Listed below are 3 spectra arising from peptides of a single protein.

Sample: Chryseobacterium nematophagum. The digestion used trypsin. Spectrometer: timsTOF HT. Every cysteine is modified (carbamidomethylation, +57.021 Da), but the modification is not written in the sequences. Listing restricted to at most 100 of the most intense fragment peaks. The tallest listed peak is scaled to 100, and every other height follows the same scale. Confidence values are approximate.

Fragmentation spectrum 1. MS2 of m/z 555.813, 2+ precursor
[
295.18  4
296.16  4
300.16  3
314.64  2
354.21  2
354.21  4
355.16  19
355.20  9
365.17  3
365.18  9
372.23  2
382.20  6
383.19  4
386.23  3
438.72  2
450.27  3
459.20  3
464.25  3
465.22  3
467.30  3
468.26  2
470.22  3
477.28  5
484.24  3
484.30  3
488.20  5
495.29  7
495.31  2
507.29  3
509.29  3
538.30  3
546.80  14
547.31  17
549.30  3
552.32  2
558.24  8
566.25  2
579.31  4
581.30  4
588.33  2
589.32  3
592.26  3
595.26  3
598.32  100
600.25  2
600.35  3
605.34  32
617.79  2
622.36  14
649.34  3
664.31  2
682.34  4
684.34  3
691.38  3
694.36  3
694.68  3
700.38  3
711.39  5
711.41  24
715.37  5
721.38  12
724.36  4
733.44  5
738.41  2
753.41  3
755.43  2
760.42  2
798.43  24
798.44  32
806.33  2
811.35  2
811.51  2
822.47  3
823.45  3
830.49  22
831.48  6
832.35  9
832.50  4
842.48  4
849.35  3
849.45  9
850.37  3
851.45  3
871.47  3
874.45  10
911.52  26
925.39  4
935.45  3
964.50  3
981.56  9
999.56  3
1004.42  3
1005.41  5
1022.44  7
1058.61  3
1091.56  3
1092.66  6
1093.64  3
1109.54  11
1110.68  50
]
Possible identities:
#1 QALSLPEQPK (near certain)
Labelled peaks:
598.32 → y5
798.44 → y7
911.52 → y8
711.41 → y6
355.16 → int. PEQ
547.31 → p-H2O²⁺ M+1
546.80 → p-H2O²⁺
721.38 → b7-H2O
355.20 → y3-NH3
849.45 → b8-H2O
495.29 → b5-H2O
382.20 → b4-H2O
383.19 → b4-NH3
581.30 → y5-NH3
295.18 → b3-H2O
296.16 → b3-NH3
354.21 → y3-H2O
694.36 → y6-NH3
484.24 → y4-NH3
964.50 → b9
372.23 → y3

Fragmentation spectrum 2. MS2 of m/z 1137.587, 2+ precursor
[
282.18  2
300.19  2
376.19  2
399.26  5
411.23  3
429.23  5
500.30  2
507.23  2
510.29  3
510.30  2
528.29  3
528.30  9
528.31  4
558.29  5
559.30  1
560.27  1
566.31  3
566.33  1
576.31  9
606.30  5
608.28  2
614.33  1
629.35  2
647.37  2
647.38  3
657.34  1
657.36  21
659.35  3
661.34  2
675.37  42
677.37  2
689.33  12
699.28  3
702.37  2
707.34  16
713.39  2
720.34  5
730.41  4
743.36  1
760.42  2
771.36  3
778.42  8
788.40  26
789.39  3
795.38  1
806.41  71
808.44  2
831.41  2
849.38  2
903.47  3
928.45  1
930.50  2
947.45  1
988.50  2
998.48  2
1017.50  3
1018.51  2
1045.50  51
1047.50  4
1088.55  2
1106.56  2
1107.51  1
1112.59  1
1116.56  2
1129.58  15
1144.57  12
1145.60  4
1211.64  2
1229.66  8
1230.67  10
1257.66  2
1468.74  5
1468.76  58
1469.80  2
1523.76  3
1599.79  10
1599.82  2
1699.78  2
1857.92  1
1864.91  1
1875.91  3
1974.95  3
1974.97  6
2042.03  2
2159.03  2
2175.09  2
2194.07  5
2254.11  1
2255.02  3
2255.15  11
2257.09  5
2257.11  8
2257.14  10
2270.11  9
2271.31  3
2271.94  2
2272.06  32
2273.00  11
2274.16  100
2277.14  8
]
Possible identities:
#1 VTVVEFMPNIVPVEDEEISK (near certain)
Labelled peaks:
2274.16 → p
806.41 → b7
1468.76 → y13
1045.50 → y9
675.37 → b6
788.40 → b7-H2O
657.36 → b6-H2O
1144.57 → y10
1230.67 → b11 M+1
1599.79 → y14
528.30 → b5
1229.66 → b11
778.42 → a7
1974.97 → y17
399.26 → b4
720.34 → y6
429.23 → int. TVVE
1875.91 → y16
699.28 → int. PVEDEE
903.47 → b8
647.38 → a6
849.38 → y7
300.19 → b3
2175.09 → y19
376.19 → int. VEF
1257.66 → y11
282.18 → b3-H2O
507.23 → int. VEFM
510.30 → b5-H2O
1112.59 → b10-H2O

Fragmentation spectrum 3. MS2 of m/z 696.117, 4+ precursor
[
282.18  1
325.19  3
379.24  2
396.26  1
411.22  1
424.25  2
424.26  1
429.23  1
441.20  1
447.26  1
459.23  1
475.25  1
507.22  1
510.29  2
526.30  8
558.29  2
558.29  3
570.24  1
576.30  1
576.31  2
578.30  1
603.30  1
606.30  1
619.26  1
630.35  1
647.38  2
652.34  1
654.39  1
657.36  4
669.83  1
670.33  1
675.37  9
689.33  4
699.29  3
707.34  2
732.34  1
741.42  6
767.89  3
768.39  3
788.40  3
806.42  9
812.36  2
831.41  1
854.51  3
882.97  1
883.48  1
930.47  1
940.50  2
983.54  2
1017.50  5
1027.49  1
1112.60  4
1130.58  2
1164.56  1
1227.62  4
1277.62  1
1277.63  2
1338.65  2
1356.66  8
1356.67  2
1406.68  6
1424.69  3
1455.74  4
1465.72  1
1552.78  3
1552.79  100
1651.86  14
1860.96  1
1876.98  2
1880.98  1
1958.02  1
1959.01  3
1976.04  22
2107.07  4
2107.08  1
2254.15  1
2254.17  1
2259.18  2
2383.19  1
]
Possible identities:
#1 VTVVEFMPNIVPVEDEEISKHLEK (near certain)
Labelled peaks:
1552.79 → y13
1976.04 → y17
1651.86 → y14
675.37 → b6
806.42 → b7
526.30 → y4
741.42 → y6
1017.50 → b9
1455.74 → y12
2107.07 → y18
657.36 → b6-H2O
1112.60 → y9
1227.62 → y10
768.39 → y13-NH3²⁺
325.19 → int. PNI
788.40 → b7-H2O
1959.01 → y17-NH3
699.29 → int. PVEDEE
767.89 → y13-H2O²⁺
854.51 → y7
983.54 → y8
510.29 → b5-H2O
1338.65 → y11-H2O
1130.58 → b10
1356.67 → y11
647.38 → a6
670.33 → y11-NH3²⁺
1860.96 → y16-H2O
429.23 → int. TVVE
282.18 → b3-H2O
441.20 → int. PVED
883.48 → y15²⁺ M+1
570.24 → int. PVEDE
475.25 → int. VVEF
654.39 → y5
2254.15 → y19
882.97 → y15²⁺
1958.02 → y17-H2O
2383.19 → y20
669.83 → y11-H2O²⁺

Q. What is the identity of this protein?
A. Dihydrolipoyl dehydrogenase (lpdA, A0A3M7TG06).

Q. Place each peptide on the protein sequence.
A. QALSLPEQPK (163-172), VTVVEFMPNIVPVEDEEISK (197-216), VTVVEFMPNIVPVEDEEISKHLEK (197-220).

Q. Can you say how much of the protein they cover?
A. Of the 462 residues in the protein, the peptides cover 34, or 7%.